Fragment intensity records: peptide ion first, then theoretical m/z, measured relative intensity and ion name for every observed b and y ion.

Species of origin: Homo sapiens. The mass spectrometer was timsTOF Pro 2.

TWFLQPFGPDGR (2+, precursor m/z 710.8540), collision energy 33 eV
288.134; 456 b2+
435.203; 379 b3+
501.242; 331 y5+
548.287; 130 b4+
648.310; 272 y6+
676.345; 349 b5+
745.363; 840 y7+
873.421; 456 y8+
920.466; 160 b7+
977.488; 1000 b8+
986.505; 183 y9+
1133.574; 426 y10+

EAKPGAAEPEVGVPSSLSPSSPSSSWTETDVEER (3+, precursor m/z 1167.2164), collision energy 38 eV
304.162; 432 y2+
433.204; 311 y3+
532.273; 591 y4+
647.299; 447 y5+
666.843; 712 b14++
748.347; 371 y6+
754.373; 462 b8+
761.836; 849 y13++
805.352; 811 y14++
810.417; 379 b17++
853.933; 470 b18++
877.390; 379 y7+
897.395; 568 y16++
940.911; 432 y17++
945.976; 386 b20++
978.437; 356 y8+
989.492; 333 b21++
997.453; 318 y18++
1079.537; 167 b11+
1081.534; 288 b23++
1133.011; 538 y21++
1136.558; 561 b12+
1164.517; 402 y9+
1168.566; 1000 b25++
1211.056; 189 y23++
1235.627; 76 b13+
1260.590; 462 y24++
1338.581; 151 y11+
1522.666; 182 y13+

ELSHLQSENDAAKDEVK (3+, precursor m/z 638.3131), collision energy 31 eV
309.676; 857 y5++
375.224; 238 y3+
467.225; 409 b4+
490.251; 95 y4+
495.249; 1000 y9++
519.746; 628 b9++
577.260; 876 b10++
580.309; 486 b5+
603.286; 771 y11++
618.346; 209 y5+
667.315; 619 y12++
689.383; 581 y6+
708.367; 143 b6+
723.857; 486 y13++
760.420; 647 y7+
769.858; 762 b14++
792.387; 686 y14++
795.400; 667 b7+
834.379; 105 b15++
835.903; 495 y15++
875.447; 552 y8+
883.913; 324 b16++
924.442; 581 b8+
989.490; 600 y9+
1038.485; 248 b9+
1118.532; 495 y10+
1153.512; 314 b10+
1205.564; 105 y11+
1224.549; 428 b11+

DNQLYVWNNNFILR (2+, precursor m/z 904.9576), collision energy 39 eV
288.203; 283 y2+
358.136; 310 b3+
401.287; 455 y3+
471.220; 1000 b4+
548.355; 324 y4+
634.283; 517 b5+
733.352; 793 b6+
776.441; 172 y6+
890.484; 90 y7+
919.431; 352 b7+
1033.474; 262 b8+
1076.564; 386 y8+
1175.632; 269 y9+
1338.695; 214 y10+
1451.779; 255 y11+

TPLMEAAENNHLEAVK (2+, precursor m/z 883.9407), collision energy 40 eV
199.108; 802 b2+
312.192; 846 b3+
317.218; 967 y3+
443.232; 549 b4+
446.261; 890 y4+
559.345; 450 y5+
572.275; 725 b5+
643.312; 1000 b6+
696.404; 253 y6+
714.349; 517 b7+
810.447; 374 y7+
843.392; 253 b8+
924.490; 439 y8+
1053.532; 363 y9+
1071.478; 319 b10+
1124.569; 725 y10+
1195.607; 319 y11+
1321.620; 450 b12+
1324.649; 110 y12+
1455.690; 352 y13+

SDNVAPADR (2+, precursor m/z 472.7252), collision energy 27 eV
203.066; 428 b2+
317.109; 336 b3+
416.178; 428 b4+
458.236; 1000 y4+
487.215; 120 b5+
529.273; 544 y5+
628.341; 341 y6+
742.384; 415 y7+
770.332; 51 b8+